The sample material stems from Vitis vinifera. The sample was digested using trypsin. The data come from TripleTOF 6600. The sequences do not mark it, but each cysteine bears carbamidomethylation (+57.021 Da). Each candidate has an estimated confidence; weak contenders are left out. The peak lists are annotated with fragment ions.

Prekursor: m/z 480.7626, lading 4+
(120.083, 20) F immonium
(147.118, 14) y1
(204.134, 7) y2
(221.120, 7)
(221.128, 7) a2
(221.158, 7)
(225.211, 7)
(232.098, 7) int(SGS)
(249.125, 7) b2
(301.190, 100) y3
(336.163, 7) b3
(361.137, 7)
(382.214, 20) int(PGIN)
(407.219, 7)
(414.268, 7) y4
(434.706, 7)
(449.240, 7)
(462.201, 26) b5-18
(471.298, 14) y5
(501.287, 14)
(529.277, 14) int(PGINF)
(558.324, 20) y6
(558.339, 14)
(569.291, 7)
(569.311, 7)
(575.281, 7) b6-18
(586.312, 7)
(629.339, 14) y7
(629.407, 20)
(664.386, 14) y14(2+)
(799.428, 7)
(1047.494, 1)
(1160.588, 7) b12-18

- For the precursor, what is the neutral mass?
  With 1.00728 as the proton mass, (m/z − 1.00728) × 4 = 1919.021 Da.

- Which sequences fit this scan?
  1. TFSGSIPGINFGLASGLPGK [firm, 99%]

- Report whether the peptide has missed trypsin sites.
  No site was missed.